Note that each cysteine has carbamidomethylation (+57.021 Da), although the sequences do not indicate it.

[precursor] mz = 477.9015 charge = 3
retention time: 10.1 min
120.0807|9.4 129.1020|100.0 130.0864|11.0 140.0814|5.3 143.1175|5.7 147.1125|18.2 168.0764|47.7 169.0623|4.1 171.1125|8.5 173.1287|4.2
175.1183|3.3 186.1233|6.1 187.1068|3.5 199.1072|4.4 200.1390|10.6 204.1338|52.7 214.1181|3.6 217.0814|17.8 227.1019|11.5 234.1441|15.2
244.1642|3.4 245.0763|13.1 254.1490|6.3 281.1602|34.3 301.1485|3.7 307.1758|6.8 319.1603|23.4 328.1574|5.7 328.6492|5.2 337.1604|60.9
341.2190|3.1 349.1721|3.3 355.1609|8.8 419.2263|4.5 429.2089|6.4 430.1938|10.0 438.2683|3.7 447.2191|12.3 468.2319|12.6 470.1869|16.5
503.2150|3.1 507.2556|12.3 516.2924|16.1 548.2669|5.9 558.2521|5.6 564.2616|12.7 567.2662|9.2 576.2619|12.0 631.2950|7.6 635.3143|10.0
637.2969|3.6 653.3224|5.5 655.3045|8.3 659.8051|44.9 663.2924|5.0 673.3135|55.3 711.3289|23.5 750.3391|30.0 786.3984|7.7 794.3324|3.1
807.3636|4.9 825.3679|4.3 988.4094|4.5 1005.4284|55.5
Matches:
1) LGGAKPNMDENASK	0.99
Formula: C58H98N18O22S
Calculated monoisotopic mass: 1430.6824 Da
Precursor error: +0.2 ppm
Cleavages seen: 11 of 13
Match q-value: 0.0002
Precursor neutral mass: 1430.683 Da
Fragment assignments:
120.0807|9.4 [?] 129.1020|100.0 [y1-H2O] 130.0864|11.0 [y1-NH3] 140.0814|5.3 [?] 143.1175|5.7 [a2] 147.1125|18.2 [y1] 168.0764|47.7 [?] 169.0623|4.1 [?] 171.1125|8.5 [b2] 173.1287|4.2 [?]
175.1183|3.3 [?] 186.1233|6.1 [?] 187.1068|3.5 [?] 199.1072|4.4 [?] 200.1390|10.6 [a3] 204.1338|52.7 [?] 214.1181|3.6 [?] 217.0814|17.8 [?] 227.1019|11.5 [?] 234.1441|15.2 [y2]
244.1642|3.4 [?] 245.0763|13.1 [?] 254.1490|6.3 [b6-NH3^2+] 281.1602|34.3 [b4-H2O] 301.1485|3.7 [?] 307.1758|6.8 [?] 319.1603|23.4 [?] 328.1574|5.7 [?] 328.6492|5.2 [?] 337.1604|60.9 [?]
341.2190|3.1 [?] 349.1721|3.3 [?] 355.1609|8.8 [?] 419.2263|4.5 [y4] 429.2089|6.4 [?] 430.1938|10.0 [?] 438.2683|3.7 [?] 447.2191|12.3 [?] 468.2319|12.6 [?] 470.1869|16.5 [?]
503.2150|3.1 [y9^2+] 507.2556|12.3 [?] 516.2924|16.1 [?] 548.2669|5.9 [y5] 558.2521|5.6 [?] 564.2616|12.7 [b11^2+] 567.2662|9.2 [y10^2+] 576.2619|12.0 [?] 631.2950|7.6 [y12^2+] 635.3143|10.0 [?]
637.2969|3.6 [?] 653.3224|5.5 [?] 655.3045|8.3 [?] 659.8051|44.9 [y13^2+] 663.2924|5.0 [y6] 673.3135|55.3 [?] 711.3289|23.5 [?] 750.3391|30.0 [?] 786.3984|7.7 [?] 794.3324|3.1 [y7]
807.3636|4.9 [?] 825.3679|4.3 [?] 988.4094|4.5 [y9-NH3] 1005.4284|55.5 [y9]

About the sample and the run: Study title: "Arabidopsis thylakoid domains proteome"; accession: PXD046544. Sample organism: Arabidopsis thaliana. Sample details: strain: Col-0; genotype: wild type; material: thylakoid stroma lamellae fraction. The digestion used trypsin. Precursors were fragmented using HCD; instrument: Q Exactive.